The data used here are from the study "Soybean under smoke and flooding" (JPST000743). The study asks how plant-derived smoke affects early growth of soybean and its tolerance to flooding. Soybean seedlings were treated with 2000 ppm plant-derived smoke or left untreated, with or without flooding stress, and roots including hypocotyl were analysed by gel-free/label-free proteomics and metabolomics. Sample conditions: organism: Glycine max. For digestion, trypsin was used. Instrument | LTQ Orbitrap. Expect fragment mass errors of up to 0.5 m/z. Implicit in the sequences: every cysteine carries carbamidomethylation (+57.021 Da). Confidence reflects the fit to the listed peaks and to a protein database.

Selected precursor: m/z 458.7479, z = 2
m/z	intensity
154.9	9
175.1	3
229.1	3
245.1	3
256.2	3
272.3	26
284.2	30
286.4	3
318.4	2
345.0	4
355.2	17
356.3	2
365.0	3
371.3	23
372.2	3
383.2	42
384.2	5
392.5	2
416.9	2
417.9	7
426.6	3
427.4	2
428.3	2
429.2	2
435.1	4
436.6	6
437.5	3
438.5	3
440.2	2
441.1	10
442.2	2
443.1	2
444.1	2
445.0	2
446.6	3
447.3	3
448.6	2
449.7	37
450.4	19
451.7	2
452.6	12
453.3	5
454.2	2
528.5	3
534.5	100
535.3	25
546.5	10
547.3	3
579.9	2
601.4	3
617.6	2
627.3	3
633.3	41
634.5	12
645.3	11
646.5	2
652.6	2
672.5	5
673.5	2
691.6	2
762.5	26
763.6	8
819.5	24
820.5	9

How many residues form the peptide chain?
The peptide has 8 residues.

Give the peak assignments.
y1 +R 175.1; y2 +P 272.3; y3 +V 371.3; y4 +Y 534.5; y5 +V 633.3; y6 +E 762.5; y7 +G 819.5; b2 +PG 154.9; b3 +E 284.2; b4 +V 383.2; b5 +Y 546.5; b6 +V 645.3; b6-H2O 627.3; a3 256.2; a4 355.2; precursor-H2O^2 449.7; y3 13C 372.2; b4 13C 384.2; y4 13C 535.3; b5 13C 547.3; y5 13C 634.5; y6 13C 763.6; y7 13C 820.5

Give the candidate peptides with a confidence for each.
1. PGEVYVPR (90%)
2. ALADYVHK (5%)
The fragments do not clearly separate these candidates.